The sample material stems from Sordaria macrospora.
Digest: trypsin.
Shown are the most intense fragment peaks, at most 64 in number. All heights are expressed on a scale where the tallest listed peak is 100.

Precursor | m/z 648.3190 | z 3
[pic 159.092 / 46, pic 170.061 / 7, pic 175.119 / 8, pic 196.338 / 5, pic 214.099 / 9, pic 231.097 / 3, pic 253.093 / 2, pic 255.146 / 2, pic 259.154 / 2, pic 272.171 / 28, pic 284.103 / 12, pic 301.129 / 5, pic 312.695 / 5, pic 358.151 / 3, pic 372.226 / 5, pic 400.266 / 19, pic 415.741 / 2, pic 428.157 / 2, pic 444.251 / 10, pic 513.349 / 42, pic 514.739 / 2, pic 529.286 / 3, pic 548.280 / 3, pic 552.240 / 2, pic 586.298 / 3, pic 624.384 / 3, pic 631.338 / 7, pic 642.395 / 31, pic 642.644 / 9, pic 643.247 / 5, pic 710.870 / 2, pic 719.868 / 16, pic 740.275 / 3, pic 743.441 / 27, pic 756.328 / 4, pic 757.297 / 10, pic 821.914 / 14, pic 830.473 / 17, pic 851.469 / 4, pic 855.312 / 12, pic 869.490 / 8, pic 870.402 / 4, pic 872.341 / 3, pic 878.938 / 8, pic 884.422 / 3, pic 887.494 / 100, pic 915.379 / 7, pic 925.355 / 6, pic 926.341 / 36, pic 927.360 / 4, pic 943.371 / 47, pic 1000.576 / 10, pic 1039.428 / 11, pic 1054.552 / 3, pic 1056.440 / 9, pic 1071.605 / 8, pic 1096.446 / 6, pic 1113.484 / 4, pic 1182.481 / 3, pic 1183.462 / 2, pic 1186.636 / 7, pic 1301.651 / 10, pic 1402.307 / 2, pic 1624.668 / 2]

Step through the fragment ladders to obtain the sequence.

Neutral precursor mass: 1941.935 Da, from m/z 648.3190 at charge 3+.

y ladder, read from the C-terminal end, beginning with water plus a proton (19.018):
y1 175.119: +156.101 = R
y2 272.171: +97.052 = P
y3 400.266: +128.095 = K
y4 513.349: +113.083 = L/I
y5 642.395: +129.046 = E
y6 743.441: +101.046 = T
y7 830.473: +87.032 = S
y8 887.494: +57.021 = G
y9 1000.576: +113.082 = L/I
y10 1071.605: +71.029 = A
y11 1186.636: +115.031 = D
y12 1301.651: +115.015 = D
How far from the last y ion to MH+? 641.29 = a gap, left open

b series from the N-terminal end, starting value H+ (1.007):
b2 301.129: +300.122 = maybe H + Y, or N + W; order not shown
b3 358.151: +57.022 = G
b(n) 757.297: +399.146 = a gap, left open
b(n) 872.341: +115.044 = D
b(n) 943.371: +71.030 = A
b(n) 1056.440: +113.069 = L/I

Given the precursor mass, the b ion at 358.151 and the y ion at 1301.651 break bonds that are 284.15 apart: maybe Q + R; order not shown

Sequence with mass gaps: <gap 300.122>G<gap 284.15>DDALGSTELKPR. Mass does not tell L from I, so L stands for either.

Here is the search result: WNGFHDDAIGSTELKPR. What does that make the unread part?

300.122 Da is WN, whose residues add up to 300.122.
284.15 Da is FH, whose residues add up to 284.127.
The peptide's calculated mass is 1941.933 Da.

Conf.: very high, 99%
Interpreted peaks:
W immonium: 159.092
y1: 175.119
TE internal: 231.097
HD internal: 253.093
y2-NH3: 255.146
y2: 272.171
b2-NH3: 284.103
b2: 301.129
y5-H2O++: 312.695
b3: 358.151
y6++: 372.226
y3: 400.266
y7++: 415.741
b7-NH3++: 428.157
y8++: 444.251
y4: 513.349
y15+++: 548.280
y5-H2O: 624.384
y5: 642.395
precursor-NH3+++: 642.644
y13-H2O++: 710.870
y13++: 719.868
b6-NH3: 740.275
y6: 743.441
b6: 757.297
y15++: 821.914
y7: 830.473
b7-NH3: 855.312
y8-H2O: 869.490
b7: 872.341
y16++: 878.938
y8: 887.494
a8: 915.379
b8-H2O: 925.355
b8-NH3: 926.341
b8: 943.371
y9: 1000.576
b9-NH3: 1039.428
b9: 1056.440
y10: 1071.605
b10-NH3: 1096.446
b10: 1113.484
b11-H2O: 1182.481
b11-NH3: 1183.462
y11: 1186.636
y12: 1301.651